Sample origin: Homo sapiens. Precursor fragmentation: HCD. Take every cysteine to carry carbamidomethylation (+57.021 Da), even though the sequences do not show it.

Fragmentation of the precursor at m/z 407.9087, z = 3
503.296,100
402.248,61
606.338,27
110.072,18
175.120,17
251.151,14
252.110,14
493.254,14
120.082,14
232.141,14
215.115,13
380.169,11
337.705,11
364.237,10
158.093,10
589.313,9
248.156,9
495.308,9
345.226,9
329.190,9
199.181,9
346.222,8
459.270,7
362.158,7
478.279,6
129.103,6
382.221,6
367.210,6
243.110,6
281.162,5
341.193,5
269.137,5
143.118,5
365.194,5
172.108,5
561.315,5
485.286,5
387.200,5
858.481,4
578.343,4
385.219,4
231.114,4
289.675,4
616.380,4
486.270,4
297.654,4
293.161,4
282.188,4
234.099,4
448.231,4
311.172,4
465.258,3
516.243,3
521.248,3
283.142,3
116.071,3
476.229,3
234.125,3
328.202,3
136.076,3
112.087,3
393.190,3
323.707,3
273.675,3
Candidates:
1. ILHNQITGIGR (95%)
Modified residues: none | Matched intensity: 69% | Cleavages seen: 8 of 10 | From protein: Podocan (PODN, Q7Z5L7) | Residues: 387-397 | Organism: Homo sapiens
Peak annotations: 503.296 y5, 402.248 y4, 606.338 b5, 110.072 Imm-H, 175.120 y1, 251.151 int. LH, 252.110 int. HN, 493.254 int. LHNQ, 232.141 y2, 215.115 y2-NH3, 380.169 int. HNQ, 364.237 b3, 158.093 y1-NH3, 589.313 b5-NH3, 345.226 y3, 199.181 a2, 346.222 b3-H2O, 478.279 b4, 243.110 int. NQ, 365.194 int. LHN, 485.286 y5-H2O, 858.481 y8, 578.343 a5, 385.219 y4-NH3, 616.380 y6, 486.270 y5-NH3, 328.202 y3-NH3, 112.087 Imm-R-NH3